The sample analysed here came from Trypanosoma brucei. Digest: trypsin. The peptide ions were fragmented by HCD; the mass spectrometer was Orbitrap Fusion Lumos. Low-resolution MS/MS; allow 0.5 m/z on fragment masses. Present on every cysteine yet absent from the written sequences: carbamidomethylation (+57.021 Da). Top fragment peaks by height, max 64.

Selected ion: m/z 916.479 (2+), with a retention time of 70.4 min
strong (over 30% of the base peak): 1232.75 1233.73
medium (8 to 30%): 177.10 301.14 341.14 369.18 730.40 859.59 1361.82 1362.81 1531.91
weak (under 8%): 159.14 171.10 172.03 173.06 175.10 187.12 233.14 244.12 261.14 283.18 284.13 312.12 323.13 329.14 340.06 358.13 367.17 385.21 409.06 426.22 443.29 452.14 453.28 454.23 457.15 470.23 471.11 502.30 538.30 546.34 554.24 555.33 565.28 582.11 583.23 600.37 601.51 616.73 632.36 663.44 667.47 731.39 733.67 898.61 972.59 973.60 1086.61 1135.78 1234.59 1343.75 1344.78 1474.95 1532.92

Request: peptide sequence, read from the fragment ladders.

Taking the precursor at m/z 916.479 with its charge of 2+, we get a neutral mass of 1830.943 Da.

The y series goes from the C-terminus, and its starting value is water plus a proton (19.018):
y1 175.10: +156.08 = R
y ion 502.30: +327.20 = unidentified residues
y ion 601.51: +99.21 = V
y ion 730.40: +128.89 = E
y ion 859.59: +129.19 = E
y ion 972.59: +113.00 = L/I
y ion 1135.78: +163.19 = Y
y ion 1232.75: +96.97 = P
y ion 1361.82: +129.07 = E
y ion 1474.95: +113.13 = L/I
y ion 1531.91: +56.96 = G
Last y ion to whole peptide (MH+): 300.04 = a gap, perhaps H + Y, or N + W

With a proton (1.007) as the starting point, the b ladder from the N-terminus reads:
b2 172.03: +171.02 = a gap, perhaps G + N
b3 301.14: +129.11 = E
b4 358.13: +56.99 = G
b5 471.11: +112.98 = L/I
b6 600.37: +129.26 = E

Putting the steps together: <171.02>EGLEPYLEEV<327.20>R. This is not a full sequence. L is written for L/I.

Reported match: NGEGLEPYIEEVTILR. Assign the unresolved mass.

NG weighs 171.064, for the gap of 171.02.
TIL weighs 327.216, for the gap of 327.20.
Peptide mass: 1830.936 Da (calculated).

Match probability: 0.99
What each peak is: b2 172.03, y1 175.10, b3-H2O 283.18, b3-NH3 284.13, b3 301.14, b4-H2O 340.06, b4-NH3 341.14, b4 358.13, a5 443.29, b5-H2O 453.28, b5-NH3 454.23, b5 471.11, y4 502.30, b6 600.37, y5 601.51, y6 730.40, y6 13C 731.39, y7 859.59, y8 972.59, y9 1135.78, y10 1232.75, y10 13C 1233.73, y11-H2O 1343.75, y11 1361.82, y11 13C 1362.81, y12 1474.95, y13 1531.91, y13 13C 1532.92